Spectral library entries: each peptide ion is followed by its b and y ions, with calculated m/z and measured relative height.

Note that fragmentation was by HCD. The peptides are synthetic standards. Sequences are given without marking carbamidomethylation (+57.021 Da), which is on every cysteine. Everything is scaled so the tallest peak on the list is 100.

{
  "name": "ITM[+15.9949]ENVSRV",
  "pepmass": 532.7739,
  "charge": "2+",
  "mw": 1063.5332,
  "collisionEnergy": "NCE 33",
  "peakList": [[215.139, 21, "b2"], [274.187, 7, "y2"], [361.219, 37, "y3"], [362.174, 3, "b3"], [425.708, 18, "y7++"], [460.288, 21, "y4"], [474.234, 2, "b8++"], [476.232, 32, "y8++"], [491.217, 2, "b4"], [574.331, 51, "y5"], [703.373, 100, "y6"], [850.409, 59, "y7"], [951.456, 35, "y8"]]
}

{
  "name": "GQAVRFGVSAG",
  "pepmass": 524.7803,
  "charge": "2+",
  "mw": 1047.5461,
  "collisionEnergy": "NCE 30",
  "peakList": [[147.076, 40, "y2"], [186.087, 62, "b2"], [234.108, 23, "y3"], [257.124, 27, "b3"], [408.230, 5, "b8++"], [451.746, 9, "b9++"], [512.294, 11, "b5"], [693.368, 25, "y7"], [716.384, 14, "b7"], [792.436, 36, "y8"], [815.452, 56, "b8"], [863.473, 100, "y9"], [902.484, 39, "b9"]]
}

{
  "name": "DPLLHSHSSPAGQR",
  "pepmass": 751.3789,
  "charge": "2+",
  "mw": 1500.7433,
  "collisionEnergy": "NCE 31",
  "peakList": [[175.119, 3, "y1"], [213.087, 3, "b2"], [326.171, 18, "b3"], [439.255, 8, "b4"], [463.726, 2, "y9++"], [528.289, 6, "y5"], [532.255, 21, "y10++"], [576.314, 9, "b5"], [588.797, 16, "y11++"], [615.321, 7, "y6"], [645.339, 10, "y12++"], [663.346, 5, "b6"], [664.323, 2, "b13++"], [693.865, 100, "y13++"], [702.353, 14, "y7"], [800.405, 2, "b7"], [839.412, 18, "y8"], [887.437, 1, "b8"], [926.444, 32, "y9"], [974.469, 2, "b9"], [1063.503, 27, "y10"], [1176.587, 5, "y11"]]
}

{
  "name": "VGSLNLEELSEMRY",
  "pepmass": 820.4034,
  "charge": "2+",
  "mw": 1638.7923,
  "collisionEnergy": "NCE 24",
  "peakList": [[157.097, 4, "b2"], [182.081, 38, "y1"], [244.129, 16, "b3"], [338.182, 14, "y2"], [357.213, 8, "b4"], [469.223, 16, "y3"], [471.256, 12, "b5"], [584.340, 14, "b6"], [598.265, 15, "y4"], [642.300, 2, "y10++"], [685.297, 44, "y5"], [698.842, 2, "y11++"], [729.867, 100, "b13++"], [742.359, 5, "y12++"], [770.869, 8, "y13++"], [798.381, 29, "y6"], [842.425, 9, "b8"], [927.424, 35, "y7"], [955.509, 10, "b9"], [1056.467, 61, "y8"], [1169.551, 24, "y9"], [1171.584, 2, "b11"], [1283.594, 31, "y10"], [1396.678, 4, "y11"], [1458.726, 14, "b13"]]
}

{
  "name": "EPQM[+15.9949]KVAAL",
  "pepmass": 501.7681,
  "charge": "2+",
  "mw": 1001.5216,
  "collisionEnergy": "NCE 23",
  "peakList": [[132.102, 74, "y1"], [203.139, 100, "y2"], [227.103, 1, "b2"], [274.176, 20, "y3"], [373.245, 4, "y4"], [388.720, 27, "y7++"], [436.221, 8, "b8++"], [437.247, 20, "y8++"], [501.340, 22, "y5"], [648.375, 20, "y6"], [729.360, 2, "b6"], [776.433, 9, "y7"], [800.397, 6, "b7"], [871.434, 5, "b8"]]
}

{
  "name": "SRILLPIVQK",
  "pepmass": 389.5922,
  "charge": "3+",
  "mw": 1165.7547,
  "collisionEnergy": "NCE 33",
  "peakList": [[147.113, 21, "y1"], [244.140, 24, "b2"], [275.171, 19, "y2"], [292.692, 22, "y5++"], [357.224, 38, "b3"], [374.240, 35, "y3"], [470.309, 100, "b4"], [487.324, 15, "y4"], [583.393, 42, "b5"], [584.377, 45, "y5"]]
}

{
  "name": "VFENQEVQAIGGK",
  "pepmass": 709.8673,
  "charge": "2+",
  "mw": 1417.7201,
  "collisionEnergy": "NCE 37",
  "peakList": [[147.113, 15, "y1"], [204.134, 17, "y2"], [247.144, 44, "b2"], [261.156, 100, "y3"], [374.240, 39, "y4"], [376.187, 7, "b3"], [445.277, 41, "y5"], [490.230, 4, "b4"], [573.336, 27, "y6"], [618.288, 3, "b5"], [672.404, 27, "y7"], [747.331, 3, "b6"], [801.446, 18, "y8"], [929.505, 5, "y9"], [1043.548, 9, "y10"], [1172.591, 7, "y11"]]
}

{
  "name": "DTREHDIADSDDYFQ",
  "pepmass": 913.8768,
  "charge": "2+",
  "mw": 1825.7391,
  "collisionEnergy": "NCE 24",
  "peakList": [[147.076, 23, "y1"], [294.145, 40, "y2"], [373.183, 2, "b3"], [457.208, 7, "y3"], [502.226, 3, "b4"], [527.233, 3, "b9++"], [570.749, 1, "b10++"], [572.235, 3, "y4"], [628.263, 9, "b11++"], [639.284, 9, "b5"], [685.776, 72, "b12++"], [687.262, 1, "y5"], [754.311, 17, "b6"], [767.308, 100, "b13++"], [774.294, 7, "y6"], [805.840, 2, "y13++"], [840.842, 88, "b14++"], [856.363, 15, "y14++"], [867.396, 23, "b7"], [889.321, 3, "y7"], [938.433, 17, "b8"], [960.358, 8, "y8"], [1053.460, 21, "b9"], [1073.442, 3, "y9"], [1140.492, 4, "b10"], [1188.469, 1, "y10"], [1255.519, 8, "b11"], [1325.528, 2, "y11"], [1370.546, 20, "b12"], [1533.609, 28, "b13"], [1680.677, 12, "b14"]]
}

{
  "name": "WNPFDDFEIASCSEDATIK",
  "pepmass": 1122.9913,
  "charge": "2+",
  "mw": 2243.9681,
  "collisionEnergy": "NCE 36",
  "peakList": [[147.113, 27, "y1"], [260.197, 30, "y2"], [301.130, 59, "b2"], [361.245, 37, "y3"], [432.282, 74, "y4"], [547.309, 40, "y5"], [676.351, 18, "y6"], [763.383, 25, "y7"], [923.414, 26, "y8"], [924.404, 11, "y16++"], [1010.446, 78, "y9"], [1081.483, 100, "y10"], [1194.567, 42, "y11"], [1323.610, 25, "y12"], [1470.678, 14, "y13"], [1585.705, 5, "y14"]]
}

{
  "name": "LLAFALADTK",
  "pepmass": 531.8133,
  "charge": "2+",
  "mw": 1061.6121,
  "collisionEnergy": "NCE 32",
  "peakList": [[147.113, 4, "y1"], [227.175, 55, "b2"], [248.160, 19, "y2"], [298.213, 15, "b3"], [363.187, 10, "y3"], [383.211, 1, "y7++"], [434.225, 14, "y4"], [445.281, 1, "b4"], [475.271, 2, "y9++"], [516.318, 2, "b5"], [547.309, 18, "y5"], [618.346, 33, "y6"], [765.414, 36, "y7"], [836.451, 100, "y8"], [949.535, 15, "y9"]]
}

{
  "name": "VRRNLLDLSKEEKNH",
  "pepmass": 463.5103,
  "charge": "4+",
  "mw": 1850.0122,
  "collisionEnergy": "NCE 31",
  "peakList": [[156.077, 100, "y1"], [264.132, 1, "y4++"], [270.120, 5, "y2"], [320.206, 2, "b5++"], [328.654, 3, "y5++"], [392.701, 2, "y6++"], [398.215, 4, "y3"], [434.262, 28, "b7++"], [442.261, 11, "b11+++"], [485.276, 3, "b12+++"], [490.804, 7, "b8++"], [492.759, 3, "y8++"], [527.257, 9, "y4"], [527.974, 7, "b13+++"], [534.320, 19, "b9++"], [565.988, 7, "b14+++"], [598.367, 18, "b10++"], [656.300, 5, "y5"], [662.888, 5, "b11++"], [727.410, 3, "b12++"], [791.457, 2, "b13++"]]
}

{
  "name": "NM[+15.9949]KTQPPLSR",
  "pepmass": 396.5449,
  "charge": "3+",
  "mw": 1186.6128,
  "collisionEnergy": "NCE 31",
  "peakList": [[175.119, 10, "y1"], [236.648, 9, "y4++"], [262.086, 7, "b2"], [262.151, 13, "y2"], [285.174, 26, "y5++"], [375.235, 23, "y3"], [390.181, 2, "b3"], [472.288, 100, "y4"], [491.228, 3, "b4"], [569.341, 48, "y5"], [619.287, 3, "b5"], [697.399, 3, "y6"], [798.447, 4, "y7"]]
}

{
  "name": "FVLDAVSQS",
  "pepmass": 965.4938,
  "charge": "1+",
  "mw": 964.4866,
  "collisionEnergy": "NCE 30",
  "peakList": [[234.108, 16, "y2"], [247.144, 95, "b2"], [321.140, 25, "y3"], [360.228, 20, "b3"], [420.209, 6, "y4"], [475.255, 60, "b4"], [491.246, 3, "y5"], [546.292, 100, "b5"], [645.361, 23, "b6"], [719.357, 3, "y7"], [732.393, 7, "b7"], [860.451, 1, "b8"]]
}

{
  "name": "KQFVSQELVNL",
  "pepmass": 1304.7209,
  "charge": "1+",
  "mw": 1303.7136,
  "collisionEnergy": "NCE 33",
  "peakList": [[246.145, 14, "y2"], [257.161, 44, "b2"], [404.229, 42, "b3"], [503.298, 100, "b4"], [590.330, 35, "b5"], [715.398, 12, "y6"], [718.388, 23, "b6"], [847.431, 68, "b7"], [960.515, 58, "b8"], [1059.583, 38, "b9"]]
}